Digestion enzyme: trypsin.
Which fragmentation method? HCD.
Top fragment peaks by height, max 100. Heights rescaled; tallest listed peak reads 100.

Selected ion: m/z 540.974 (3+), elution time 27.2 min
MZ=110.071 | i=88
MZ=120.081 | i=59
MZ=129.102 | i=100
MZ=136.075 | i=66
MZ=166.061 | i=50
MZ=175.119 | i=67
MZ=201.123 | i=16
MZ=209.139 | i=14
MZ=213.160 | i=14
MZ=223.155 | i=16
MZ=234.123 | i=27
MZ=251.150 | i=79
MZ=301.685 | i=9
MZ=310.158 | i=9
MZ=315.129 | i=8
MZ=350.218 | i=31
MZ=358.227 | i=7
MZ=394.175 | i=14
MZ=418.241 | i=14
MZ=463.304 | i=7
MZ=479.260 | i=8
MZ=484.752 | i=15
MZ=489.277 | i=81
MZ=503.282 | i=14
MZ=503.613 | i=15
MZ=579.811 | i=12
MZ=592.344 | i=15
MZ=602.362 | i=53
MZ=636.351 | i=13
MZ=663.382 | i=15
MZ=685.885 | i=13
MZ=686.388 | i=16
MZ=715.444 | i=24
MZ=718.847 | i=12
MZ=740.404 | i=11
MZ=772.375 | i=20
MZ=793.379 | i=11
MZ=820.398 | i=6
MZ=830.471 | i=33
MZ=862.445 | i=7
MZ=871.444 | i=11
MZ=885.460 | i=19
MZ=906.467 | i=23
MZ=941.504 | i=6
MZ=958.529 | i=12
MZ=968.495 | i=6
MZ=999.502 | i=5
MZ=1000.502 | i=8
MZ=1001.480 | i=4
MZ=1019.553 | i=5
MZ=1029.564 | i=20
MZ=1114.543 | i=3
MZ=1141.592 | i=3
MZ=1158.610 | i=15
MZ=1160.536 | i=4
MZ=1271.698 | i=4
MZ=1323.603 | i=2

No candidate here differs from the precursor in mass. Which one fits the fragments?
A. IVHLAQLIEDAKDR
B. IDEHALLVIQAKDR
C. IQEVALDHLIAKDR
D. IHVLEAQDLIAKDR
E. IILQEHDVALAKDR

D, peptide IHVLEAQDLIAKDR. b and y ions with a match: 10 for A, 3 for B, 9 for C, 22 for D and 6 for E.

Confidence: 99%
Matched peaks:
- 110.071: imm. H
- 489.277: y4+
- 251.150: b2+
- 175.119: y1+
- 602.362: y5+
- 830.471: y7+
- 350.218: b3+
- 715.444: y6+
- 906.467: b8+
- 1029.564: y9+
- 686.388: y12++ 13C
- 223.155: a2+
- 503.613: y13+++ 13C
- 663.382: b6+
- 592.344: b5+
- 1158.610: y10+
- 213.160: int VL
- 418.241: y3+
- 503.282: y13+++
- 685.885: y12++
- 636.351: y11++
- 579.811: y10++
- 958.529: y8+
- 301.685: y5++
- 315.129: int AQD
- 479.260: int HVLE
- 463.304: b4+
- 358.227: y6++
- 941.504: y8-NH3+
- 1019.553: b9+
- 1271.698: y11+
- 1141.592: y10-NH3+